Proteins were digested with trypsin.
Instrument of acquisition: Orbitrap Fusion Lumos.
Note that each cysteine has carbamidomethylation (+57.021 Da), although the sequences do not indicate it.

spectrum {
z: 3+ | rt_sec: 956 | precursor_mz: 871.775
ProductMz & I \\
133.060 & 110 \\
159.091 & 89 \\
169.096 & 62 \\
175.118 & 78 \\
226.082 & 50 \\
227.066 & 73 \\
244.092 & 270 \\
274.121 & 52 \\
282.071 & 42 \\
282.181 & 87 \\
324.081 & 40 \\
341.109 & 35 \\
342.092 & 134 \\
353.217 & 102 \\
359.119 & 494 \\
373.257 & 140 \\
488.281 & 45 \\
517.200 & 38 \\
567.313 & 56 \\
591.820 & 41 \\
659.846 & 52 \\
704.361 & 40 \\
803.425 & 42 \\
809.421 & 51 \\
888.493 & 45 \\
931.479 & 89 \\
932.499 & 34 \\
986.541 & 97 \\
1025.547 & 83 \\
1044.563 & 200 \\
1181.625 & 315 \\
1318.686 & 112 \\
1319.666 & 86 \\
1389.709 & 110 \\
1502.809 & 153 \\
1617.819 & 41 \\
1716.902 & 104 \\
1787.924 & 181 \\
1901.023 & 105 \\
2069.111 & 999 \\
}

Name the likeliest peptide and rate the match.
DQDWPALAVDLAHHLQVSEDVVR
Confidence: confident

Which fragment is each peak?
159.091 is immonium W | 169.096 is int(PA) | 175.118 is y1 | 226.082 is b2-H2O | 227.066 is b2-NH3 | 244.092 is b2 | 282.181 is int(PAL) | 341.109 is b3-H2O | 342.092 is b3-NH3 | 353.217 is int(PALA) | 359.119 is b3 | 373.257 is y3 | 488.281 is y4 | 567.313 is int(PALAVD) | 659.846 is y11++ | 704.361 is y6 | 803.425 is y7 | 809.421 is y14++ | 931.479 is y8 | 986.541 is y18++ | 1044.563 is y9 | 1181.625 is y10 | 1318.686 is y11 | 1389.709 is y12 | 1502.809 is y13 | 1617.819 is y14 | 1716.902 is y15 | 1787.924 is y16 | 1901.023 is y17 | 2069.111 is y19

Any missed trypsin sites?
No missed cleavages.